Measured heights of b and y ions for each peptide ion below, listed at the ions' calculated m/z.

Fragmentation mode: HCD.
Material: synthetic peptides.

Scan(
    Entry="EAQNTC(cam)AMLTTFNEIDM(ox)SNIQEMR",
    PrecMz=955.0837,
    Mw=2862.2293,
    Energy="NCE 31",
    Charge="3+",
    productMz=[175.119,201.087,306.159,329.146,435.202,443.188,563.261,570.245,676.345,691.308,704.267,748.329,790.388,877.420,1024.455,1139.482,1252.566,1381.609,1495.652,1642.720],
    rel=[88,9,43,12,50,8,83,13,33,6,2,12,18,43,13,100,48,9,11,4],
    annotation=["y1","b2","y2","b3","y3","b4","y4","y9²⁺","y5","y11²⁺","b6","y12²⁺","y6","y7","y8","y9","y10","y11","y12","y13"]
)

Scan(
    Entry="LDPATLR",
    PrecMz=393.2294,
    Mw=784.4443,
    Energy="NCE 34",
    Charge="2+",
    productMz=[175.119,229.118,279.174,288.203,389.251,460.288,557.341,672.367],
    rel=[100,12,29,9,30,72,70,4],
    annotation=["y1","b2","y5²⁺","y2","y3","y4","y5","y6"]
)

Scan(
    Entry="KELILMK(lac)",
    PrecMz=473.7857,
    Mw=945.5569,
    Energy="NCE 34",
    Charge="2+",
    productMz=[258.145,371.229,463.258],
    rel=[14,100,24],
    annotation=["b2","b3","y3"]
)

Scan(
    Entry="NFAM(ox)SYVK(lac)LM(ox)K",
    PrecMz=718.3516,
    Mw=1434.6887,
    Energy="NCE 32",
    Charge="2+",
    productMz=[147.113,262.119,294.148,333.156,407.232,435.244,480.191,552.277,587.796,607.348,661.330,706.417,730.286,829.355,869.480,956.512,1103.547,1174.585,1289.590],
    rel=[100,44,45,82,18,13,19,10,19,40,2,27,2,1,8,34,20,11,3],
    annotation=["y1","b2","y2","b3","y3","y6²⁺","b4","y8²⁺","y9²⁺","y4","y10²⁺","y5","b6","b7","y6","y7","y8","y9","b10"]
)

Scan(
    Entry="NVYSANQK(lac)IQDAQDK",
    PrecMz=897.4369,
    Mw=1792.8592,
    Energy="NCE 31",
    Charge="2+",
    productMz=[147.113,214.119,262.140,377.182,390.198,461.235,573.293,576.262,630.315,649.294,704.321,777.353,817.405,977.469,1017.521,1090.553,1145.580,1218.611,1259.623,1417.692,1580.755],
    rel=[100,95,25,34,5,26,11,41,3,20,51,5,36,51,12,4,6,7,20,49,21],
    annotation=["y1","b2","y2","b3","y3","y4","y9²⁺","y5","y10²⁺","b6","y6","b7","y7","b8","y8","b9","y9","b10","y10","y12","y13"]
)

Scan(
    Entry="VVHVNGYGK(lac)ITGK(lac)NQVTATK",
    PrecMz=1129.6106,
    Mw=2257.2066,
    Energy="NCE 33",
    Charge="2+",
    productMz=[147.113,248.160,319.198,336.203,420.245,435.271,549.314,606.336,1018.553,1026.537,1119.600],
    rel=[7,13,11,100,20,15,8,5,10,6,7],
    annotation=["y1","y2","y3","b3","y4","b4","b5","b6","y9","b9","y10"]
)

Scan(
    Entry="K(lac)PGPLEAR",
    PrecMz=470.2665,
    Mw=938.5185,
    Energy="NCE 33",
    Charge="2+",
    productMz=[175.119,246.156,293.171,298.176,321.682,355.198,370.208,375.199,452.250,488.283,565.334,585.336,642.357,694.377,739.410,765.414],
    rel=[24,21,16,12,2,13,46,8,1,6,1,26,79,1,100,1],
    annotation=["y1","y2","y5²⁺","b2","y6²⁺","b3","y7²⁺","y3","b4","y4","b5","y5","y6","b6","y7","b7"]
)

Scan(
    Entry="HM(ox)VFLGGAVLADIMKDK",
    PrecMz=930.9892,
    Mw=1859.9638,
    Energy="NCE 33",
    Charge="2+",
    productMz=[147.113,285.102,384.170,531.238,644.323,829.403,928.471,1041.555,1217.656,1227.619,1471.744],
    rel=[86,100,53,35,29,23,48,19,19,38,19],
    annotation=["y1","b2","b3","b4","b5","b8","b9","b10","y12","b12","b14"]
)

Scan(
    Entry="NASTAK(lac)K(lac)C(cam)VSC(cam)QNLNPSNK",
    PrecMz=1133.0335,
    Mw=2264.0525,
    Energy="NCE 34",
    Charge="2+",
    productMz=[186.087,261.156,348.188,445.204,445.241,559.283,645.320,672.367,786.410,1191.567],
    rel=[20,22,25,6,100,29,13,8,9,8],
    annotation=["b2","y2","y3","b5","y4","y5","b6","y6","y7","b10"]
)

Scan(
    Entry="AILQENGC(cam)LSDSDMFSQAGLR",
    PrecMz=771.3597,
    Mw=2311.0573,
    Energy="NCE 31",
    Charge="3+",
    productMz=[175.119,185.128,272.664,288.203,298.213,316.180,345.224,389.714,416.262,426.271,544.320,555.314,556.264,631.352,669.357,726.378,778.421,822.361,886.409,909.461,943.904,999.493,1024.488,1064.475,1086.525,1111.520,1201.552,1226.547,1313.579,1403.611,1426.663,1534.651,1586.694],
    rel=[25,40,1,8,15,2,30,4,31,7,28,12,1,100,3,9,91,1,12,33,1,4,20,1,2,18,2,13,13,7,3,1,1],
    annotation=["y1","b2","y5²⁺","y2","b3","y6²⁺","y3","y7²⁺","y4","b4","y5","b5","y10²⁺","y6","b6","b7","y7","y15²⁺","b8","y8","y17²⁺","b9","y9","y19²⁺","b10","y10","b11","y11","y12","b13","y13","b14","y14"]
)

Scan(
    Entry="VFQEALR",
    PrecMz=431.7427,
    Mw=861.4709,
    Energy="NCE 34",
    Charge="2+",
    productMz=[175.119,247.144,288.203,359.240,382.208,488.283,616.341,763.410],
    rel=[38,8,15,29,1,48,100,49],
    annotation=["y1","b2","y2","y3","y6²⁺","y4","y5","y6"]
)